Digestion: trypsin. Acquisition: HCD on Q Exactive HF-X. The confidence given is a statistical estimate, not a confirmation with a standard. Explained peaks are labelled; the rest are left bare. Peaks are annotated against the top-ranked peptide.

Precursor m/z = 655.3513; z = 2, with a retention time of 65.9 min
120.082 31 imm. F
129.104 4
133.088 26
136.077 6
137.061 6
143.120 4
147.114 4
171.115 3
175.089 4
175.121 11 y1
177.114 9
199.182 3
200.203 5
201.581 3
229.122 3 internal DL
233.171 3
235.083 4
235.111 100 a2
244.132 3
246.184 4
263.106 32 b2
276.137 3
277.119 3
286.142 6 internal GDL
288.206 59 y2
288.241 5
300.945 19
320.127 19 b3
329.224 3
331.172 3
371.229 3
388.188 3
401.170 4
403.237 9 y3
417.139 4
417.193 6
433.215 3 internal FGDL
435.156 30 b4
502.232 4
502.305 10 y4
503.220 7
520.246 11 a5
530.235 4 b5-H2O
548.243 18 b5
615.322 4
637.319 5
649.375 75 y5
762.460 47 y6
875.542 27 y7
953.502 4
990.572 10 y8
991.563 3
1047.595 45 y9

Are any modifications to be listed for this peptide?
No, nothing to report.

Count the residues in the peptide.
11 residues long.

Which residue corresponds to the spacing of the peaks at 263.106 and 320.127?
Delta = 57.021; match: glycine (G) (residue mass 57.021).

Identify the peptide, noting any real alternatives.
DFGDLIFVDLR [very high, 99%]

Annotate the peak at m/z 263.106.
m/z: 263.106 | Ion: b2 | Description: the first 2 residues (DF), charge 1+

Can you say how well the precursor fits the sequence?
The calculated value is m/z 655.3430, and the resulting error is +12.7 ppm.